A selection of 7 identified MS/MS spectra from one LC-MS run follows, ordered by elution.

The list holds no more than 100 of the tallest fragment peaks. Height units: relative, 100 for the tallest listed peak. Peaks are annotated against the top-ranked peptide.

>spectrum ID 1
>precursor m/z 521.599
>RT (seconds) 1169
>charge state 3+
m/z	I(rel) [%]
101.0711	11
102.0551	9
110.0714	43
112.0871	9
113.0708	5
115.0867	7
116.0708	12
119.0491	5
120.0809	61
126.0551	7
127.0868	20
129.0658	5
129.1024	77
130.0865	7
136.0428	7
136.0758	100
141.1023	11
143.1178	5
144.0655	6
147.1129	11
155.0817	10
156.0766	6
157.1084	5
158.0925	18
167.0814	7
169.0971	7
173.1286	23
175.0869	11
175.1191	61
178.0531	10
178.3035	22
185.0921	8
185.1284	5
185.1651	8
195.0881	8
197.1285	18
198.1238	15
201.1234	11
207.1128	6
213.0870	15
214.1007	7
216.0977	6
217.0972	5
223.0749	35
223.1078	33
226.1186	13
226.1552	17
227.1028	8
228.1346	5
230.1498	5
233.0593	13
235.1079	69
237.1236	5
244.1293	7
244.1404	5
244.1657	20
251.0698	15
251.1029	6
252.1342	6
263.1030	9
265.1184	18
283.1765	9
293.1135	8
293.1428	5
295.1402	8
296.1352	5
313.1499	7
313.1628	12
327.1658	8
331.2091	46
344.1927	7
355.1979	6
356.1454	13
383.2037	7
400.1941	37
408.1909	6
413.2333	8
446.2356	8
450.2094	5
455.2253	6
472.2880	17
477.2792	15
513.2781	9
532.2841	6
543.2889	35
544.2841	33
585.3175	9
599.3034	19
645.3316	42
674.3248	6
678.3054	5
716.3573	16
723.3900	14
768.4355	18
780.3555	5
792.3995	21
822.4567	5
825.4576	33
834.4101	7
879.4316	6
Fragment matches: y1 +R at 175.1191, y3 +VG at 331.2091, y4 +D at 446.2356, y5 +P at 543.2889, y7 +PK at 768.4355, y8 +G at 825.4576, y8^2+ at 413.2333, y9^2+ +K at 477.2792, y11^2+ +TD at 585.3175, b1 +(+42.01)-T at 144.0655, y1-H2O at 157.1084, y1-NH3 at 158.0925, b2-H2O at 213.0870, a1 at 116.0708, KGP internal at 283.1765, imm R-NH3 at 112.0871, imm Y at 136.0758
Best candidate: (+42.01)-TSYTDKGPKPDVGR, probability 99%
Modifications: acetylation on the N-terminus; Order taken from the database: S2-Y3, T4-D5, P8-K9, V12-G13

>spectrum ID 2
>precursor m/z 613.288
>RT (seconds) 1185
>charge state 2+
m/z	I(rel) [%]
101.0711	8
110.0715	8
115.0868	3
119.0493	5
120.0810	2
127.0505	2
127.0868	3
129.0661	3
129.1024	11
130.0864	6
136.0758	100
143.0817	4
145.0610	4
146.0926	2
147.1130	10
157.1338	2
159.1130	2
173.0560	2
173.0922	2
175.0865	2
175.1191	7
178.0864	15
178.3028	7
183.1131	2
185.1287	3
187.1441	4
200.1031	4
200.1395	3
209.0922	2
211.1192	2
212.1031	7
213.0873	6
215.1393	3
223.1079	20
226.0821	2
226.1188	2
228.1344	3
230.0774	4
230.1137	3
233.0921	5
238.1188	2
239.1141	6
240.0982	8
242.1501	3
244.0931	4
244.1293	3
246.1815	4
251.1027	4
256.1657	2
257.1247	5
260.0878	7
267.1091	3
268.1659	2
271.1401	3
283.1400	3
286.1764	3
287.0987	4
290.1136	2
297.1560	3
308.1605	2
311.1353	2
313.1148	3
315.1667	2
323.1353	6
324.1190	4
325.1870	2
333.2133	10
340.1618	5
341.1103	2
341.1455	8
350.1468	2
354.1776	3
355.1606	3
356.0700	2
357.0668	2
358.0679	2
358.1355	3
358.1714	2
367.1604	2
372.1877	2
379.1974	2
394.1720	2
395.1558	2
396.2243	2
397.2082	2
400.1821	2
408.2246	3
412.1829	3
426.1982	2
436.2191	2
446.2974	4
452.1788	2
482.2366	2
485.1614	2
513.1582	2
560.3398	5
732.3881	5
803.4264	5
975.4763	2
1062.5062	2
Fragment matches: y1 +K at 147.1130, y2 +V at 246.1815, y3 +S at 333.2133, y4 +L at 446.2974, y5 +N at 560.3398, y7 +GD at 732.3881, y8 +A at 803.4264, y10 +GD at 975.4763, y11 +S at 1062.5062, b2 +YS at 251.1027, y1-H2O at 129.1024, y1-NH3 at 130.0864, b2-H2O at 233.0921, b3-H2O at 290.1136, a2 at 223.1079, GDA internal at 244.0931, SGD internal at 260.0878, GDN internal at 287.0987, NLS-H2O internal at 297.1560, NLS internal at 315.1667, AGDN internal at 358.1355, GDNL internal at 400.1821, imm Y at 136.0758
Best candidate: YSGDAGDNLSVK, probability 99%
Modifications: none; Order taken from the database: G3-D4, G6-D7

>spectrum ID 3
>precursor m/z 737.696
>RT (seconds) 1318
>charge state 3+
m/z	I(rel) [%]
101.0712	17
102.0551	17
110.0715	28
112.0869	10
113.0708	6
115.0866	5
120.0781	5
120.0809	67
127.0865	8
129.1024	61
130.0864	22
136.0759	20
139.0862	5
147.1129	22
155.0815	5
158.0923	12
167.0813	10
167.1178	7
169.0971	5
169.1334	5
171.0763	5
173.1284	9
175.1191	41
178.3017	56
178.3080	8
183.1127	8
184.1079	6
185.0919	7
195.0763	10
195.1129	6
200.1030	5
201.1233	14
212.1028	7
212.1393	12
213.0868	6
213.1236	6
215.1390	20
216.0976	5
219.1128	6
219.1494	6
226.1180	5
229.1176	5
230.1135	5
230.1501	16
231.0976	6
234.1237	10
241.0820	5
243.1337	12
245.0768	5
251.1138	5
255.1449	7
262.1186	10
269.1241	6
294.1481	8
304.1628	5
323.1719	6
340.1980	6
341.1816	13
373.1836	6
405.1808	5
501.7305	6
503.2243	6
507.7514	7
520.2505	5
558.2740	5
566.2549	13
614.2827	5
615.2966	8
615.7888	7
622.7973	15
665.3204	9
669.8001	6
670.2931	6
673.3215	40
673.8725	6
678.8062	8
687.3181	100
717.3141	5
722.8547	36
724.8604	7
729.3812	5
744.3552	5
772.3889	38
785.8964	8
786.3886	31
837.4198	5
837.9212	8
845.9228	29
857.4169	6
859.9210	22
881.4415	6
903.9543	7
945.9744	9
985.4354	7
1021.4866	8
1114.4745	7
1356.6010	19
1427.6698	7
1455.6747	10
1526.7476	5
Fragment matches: y1 +K at 147.1129, y2 +M(+15.99) at 294.1481, b2 +LE at 243.1337, b6 at 744.3552, b8^2+ +NR at 507.7514, b9^2+ +T at 558.2740, b10^2+ +E at 622.7973, b11^2+ +E at 687.3181, b13^2+ +VV at 786.3886, b14^2+ +F at 859.9210, y1-H2O at 129.1024, y1-NH3 at 130.0864, y2-CH4SO at 230.1501, y3-NH3 at 405.1808, b10-NH3^2+ at 614.2827, b11-NH3 at 1356.6010, b11-NH3^2+ at 678.8062, b12-NH3 at 1455.6747, a2 at 215.1390, RES internal at 373.1836, imm Q at 101.0712, imm E at 102.0551, imm R-NH3 at 112.0869, imm F at 120.0809
Best candidate: LEERESNRTEEVVFAQM(+15.99)K, probability 99%
Modifications: oxidation on M17; Order taken from the database: L1-E2, E3-S6, N7-R8, A15-Q16

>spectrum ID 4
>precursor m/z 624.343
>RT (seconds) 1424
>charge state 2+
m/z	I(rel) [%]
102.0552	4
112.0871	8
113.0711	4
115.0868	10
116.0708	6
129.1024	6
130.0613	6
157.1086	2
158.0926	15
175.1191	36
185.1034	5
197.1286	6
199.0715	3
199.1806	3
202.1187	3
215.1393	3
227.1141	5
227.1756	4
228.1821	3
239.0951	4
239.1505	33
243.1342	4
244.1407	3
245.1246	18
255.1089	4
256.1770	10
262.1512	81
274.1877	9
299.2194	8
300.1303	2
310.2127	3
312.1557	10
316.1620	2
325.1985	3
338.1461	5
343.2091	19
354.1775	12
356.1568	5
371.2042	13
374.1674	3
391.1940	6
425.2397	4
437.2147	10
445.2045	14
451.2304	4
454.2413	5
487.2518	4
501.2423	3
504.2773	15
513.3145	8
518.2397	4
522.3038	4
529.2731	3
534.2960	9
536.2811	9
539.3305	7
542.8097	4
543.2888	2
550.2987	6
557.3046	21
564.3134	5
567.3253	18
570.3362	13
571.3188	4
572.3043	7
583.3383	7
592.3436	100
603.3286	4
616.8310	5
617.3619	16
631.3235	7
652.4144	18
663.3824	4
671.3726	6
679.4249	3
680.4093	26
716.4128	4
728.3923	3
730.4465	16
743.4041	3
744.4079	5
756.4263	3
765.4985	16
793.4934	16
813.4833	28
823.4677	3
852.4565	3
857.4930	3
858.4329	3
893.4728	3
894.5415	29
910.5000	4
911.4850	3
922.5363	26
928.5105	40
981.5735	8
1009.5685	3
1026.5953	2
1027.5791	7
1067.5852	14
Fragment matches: y1 +R at 175.1191, y2 +S at 262.1512, y3 +E at 391.1940, y4 +L at 504.2773, y5 +I at 617.3619, y6 +L at 730.4465, b2 +VR at 256.1770, b3 +D at 371.2042, b4 +M(+15.99) at 518.2397, b5 +L at 631.3235, b5^2+ at 316.1620, b6 +I at 744.4079, b7 +L at 857.4930, y1-H2O at 157.1086, y1-NH3 at 158.0926, y2-H2O at 244.1407, y2-NH3 at 245.1246, y3-NH3 at 374.1674, y4-NH3 at 487.2518, y7-CH4SO at 813.4833, y8-CH4SO at 928.5105, b2-NH3 at 239.1505, b3-NH3 at 354.1775, b4-CH4SO at 454.2413, b5-CH4SO at 567.3253, b6-CH4SO at 680.4093, b7-CH4SO at 793.4934, b8-CH4SO at 922.5363, b9-CH4SO at 1009.5685, a2 at 228.1821, a3 at 343.2091, a5 at 603.3286, a6 at 716.4128, parent-CH4SO^2+ at 592.3436, imm E at 102.0552, imm R-NH3 at 112.0871
Best candidate: VRDM(+15.99)LILESR, probability 99%
Modifications: oxidation on M4; Order taken from the database: V1-R2

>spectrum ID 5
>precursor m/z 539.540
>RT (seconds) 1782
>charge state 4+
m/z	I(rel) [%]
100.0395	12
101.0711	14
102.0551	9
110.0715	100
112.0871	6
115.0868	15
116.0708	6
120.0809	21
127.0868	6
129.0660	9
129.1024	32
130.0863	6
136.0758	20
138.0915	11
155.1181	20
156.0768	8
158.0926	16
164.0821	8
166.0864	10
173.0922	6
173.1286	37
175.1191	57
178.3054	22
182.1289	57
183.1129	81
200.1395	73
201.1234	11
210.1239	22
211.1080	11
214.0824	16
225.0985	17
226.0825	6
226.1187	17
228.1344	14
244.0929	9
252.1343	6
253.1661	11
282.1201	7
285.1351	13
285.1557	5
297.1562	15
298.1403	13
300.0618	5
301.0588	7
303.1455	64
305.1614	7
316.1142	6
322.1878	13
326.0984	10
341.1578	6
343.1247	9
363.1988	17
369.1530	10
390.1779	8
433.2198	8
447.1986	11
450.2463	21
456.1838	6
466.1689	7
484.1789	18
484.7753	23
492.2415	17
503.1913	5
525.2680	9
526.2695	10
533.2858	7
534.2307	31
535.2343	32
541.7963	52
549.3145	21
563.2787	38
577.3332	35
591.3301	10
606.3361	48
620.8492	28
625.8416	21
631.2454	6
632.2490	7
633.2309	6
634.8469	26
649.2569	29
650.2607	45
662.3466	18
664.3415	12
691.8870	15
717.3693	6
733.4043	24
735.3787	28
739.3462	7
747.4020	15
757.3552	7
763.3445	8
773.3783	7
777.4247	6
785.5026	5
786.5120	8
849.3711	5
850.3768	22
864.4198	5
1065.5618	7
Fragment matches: y1 +R at 175.1191, y3 +ST at 363.1988, y4 +E at 492.2415, y5 +A at 563.2787, y6 +V at 662.3466, b7^2+ at 484.7753, b8^2+ +N at 541.7963, b9^2+ +V at 591.3301, b10^2+ +S at 634.8469, b12^2+ +PQ at 747.4020, y1-NH3 at 158.0926, y7-NH3 at 773.3783, b2-NH3 at 253.1661, b2-NH3^2+ at 127.0868, b8-NH3 at 1065.5618, b8-NH3^2+ at 533.2858, b10-H2O^2+ at 625.8416, imm Q at 101.0711, imm E at 102.0551, imm R-NH3 at 112.0871
Best candidate: LRQWLRDNVSPQVAESTR, probability 99%
Modifications: none; Order taken from the database: L1-D7, P11-Q12, S16-T17

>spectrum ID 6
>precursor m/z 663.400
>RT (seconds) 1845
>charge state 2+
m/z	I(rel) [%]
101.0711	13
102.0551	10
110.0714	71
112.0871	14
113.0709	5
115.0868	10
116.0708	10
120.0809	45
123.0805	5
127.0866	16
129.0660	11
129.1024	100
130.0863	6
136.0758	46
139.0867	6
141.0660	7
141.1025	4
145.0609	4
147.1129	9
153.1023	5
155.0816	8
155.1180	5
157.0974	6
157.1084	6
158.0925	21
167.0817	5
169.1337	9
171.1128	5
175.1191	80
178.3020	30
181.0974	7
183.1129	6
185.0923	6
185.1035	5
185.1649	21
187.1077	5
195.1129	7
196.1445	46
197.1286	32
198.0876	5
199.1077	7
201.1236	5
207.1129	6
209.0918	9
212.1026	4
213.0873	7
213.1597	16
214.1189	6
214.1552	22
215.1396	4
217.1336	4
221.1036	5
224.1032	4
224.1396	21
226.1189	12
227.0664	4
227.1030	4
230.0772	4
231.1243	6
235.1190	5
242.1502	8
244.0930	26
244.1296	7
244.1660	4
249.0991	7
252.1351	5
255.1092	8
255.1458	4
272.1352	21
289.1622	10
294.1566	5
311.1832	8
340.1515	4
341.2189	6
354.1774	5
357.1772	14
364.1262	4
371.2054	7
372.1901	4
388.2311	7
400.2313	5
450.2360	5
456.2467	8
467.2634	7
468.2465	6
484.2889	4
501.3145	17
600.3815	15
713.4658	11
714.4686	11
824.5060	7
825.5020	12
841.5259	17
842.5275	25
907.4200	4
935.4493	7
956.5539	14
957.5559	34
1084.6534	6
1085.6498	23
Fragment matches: y1 +R at 175.1191, y2 +N at 289.1622, y3 +V at 388.2311, y4 +L at 501.3145, y5 +V at 600.3815, y6 +L at 713.4658, y7 +Q at 841.5259, y8 +D at 956.5539, y9 +K at 1084.6534, b2 +QL at 242.1502, y1-H2O at 157.1084, y1-NH3 at 158.0925, y2-NH3 at 272.1352, y3-NH3 at 371.2054, y4-NH3 at 484.2889, y7-NH3 at 824.5060, b2-H2O at 224.1396, b4-H2O at 467.2634, b4-NH3 at 468.2465, a1 at 101.0711, a2 at 214.1552, QLV internal at 341.2189, DQL internal at 357.1772, KDQ internal at 372.1901, DQLV internal at 456.2467, imm R-NH3 at 112.0871
Best candidate: QLKDQLVLVNR, probability 99%
Modifications: none; Order taken from the database: Q1-L2

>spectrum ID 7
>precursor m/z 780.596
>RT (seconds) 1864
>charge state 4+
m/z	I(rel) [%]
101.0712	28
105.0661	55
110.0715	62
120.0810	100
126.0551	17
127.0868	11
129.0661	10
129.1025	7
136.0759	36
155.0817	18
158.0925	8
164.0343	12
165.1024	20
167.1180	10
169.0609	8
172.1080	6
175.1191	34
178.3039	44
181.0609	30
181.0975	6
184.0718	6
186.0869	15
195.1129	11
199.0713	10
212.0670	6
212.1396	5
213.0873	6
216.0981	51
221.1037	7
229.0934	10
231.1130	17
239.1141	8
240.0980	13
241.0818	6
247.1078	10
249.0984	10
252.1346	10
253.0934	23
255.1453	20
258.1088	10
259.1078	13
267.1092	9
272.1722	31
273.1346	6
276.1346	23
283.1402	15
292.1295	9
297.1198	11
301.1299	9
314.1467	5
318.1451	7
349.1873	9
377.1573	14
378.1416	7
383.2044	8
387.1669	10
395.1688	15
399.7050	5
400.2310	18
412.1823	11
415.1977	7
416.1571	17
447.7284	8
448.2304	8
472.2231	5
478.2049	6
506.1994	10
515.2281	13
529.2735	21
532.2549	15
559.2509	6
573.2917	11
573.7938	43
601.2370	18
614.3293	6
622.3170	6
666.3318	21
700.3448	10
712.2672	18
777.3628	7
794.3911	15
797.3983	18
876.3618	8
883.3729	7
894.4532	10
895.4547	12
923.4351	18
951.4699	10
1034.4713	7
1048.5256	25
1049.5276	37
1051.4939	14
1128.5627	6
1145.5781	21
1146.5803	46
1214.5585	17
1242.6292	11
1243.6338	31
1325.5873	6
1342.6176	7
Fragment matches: y1 +R at 175.1191, y2 +P at 272.1722, y3 +Q at 400.2310, y4 +E at 529.2735, y5 +H at 666.3318, y6 +Q at 794.3911, y7 +E at 923.4351, y8 +Q at 1051.4939, y9 +Y at 1214.5585, y10 +Q at 1342.6176, b2 +SQ at 216.0981, y1-NH3 at 158.0925, y2-NH3 at 255.1453, y3-NH3 at 383.2044, y6-NH3 at 777.3628, y8-NH3 at 1034.4713, y10-NH3 at 1325.5873, b2-NH3 at 199.0713, PGQ internal at 283.1402, QGQ internal at 314.1467, EQH-H2O internal at 377.1573, EQH internal at 395.1688, PGQE internal at 412.1823, YHD internal at 416.1571, PGQEF internal at 559.2509, imm Q at 101.0712, imm H at 110.0715, imm F at 120.0810, imm Y at 136.0759
Best candidate: SQFQGQYHDPGQEFQQYQEQHEQPR, probability 90%
Modifications: none; Order taken from the database: S1-Q2, F3-Q15

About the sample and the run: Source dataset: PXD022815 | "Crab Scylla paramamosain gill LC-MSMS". The sample is from Scylla paramamosain. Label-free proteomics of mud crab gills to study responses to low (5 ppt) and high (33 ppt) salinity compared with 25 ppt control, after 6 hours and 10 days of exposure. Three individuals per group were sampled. Protease used: trypsin. Fragment spectra were generated by HCD and measured on Orbitrap Fusion Lumos.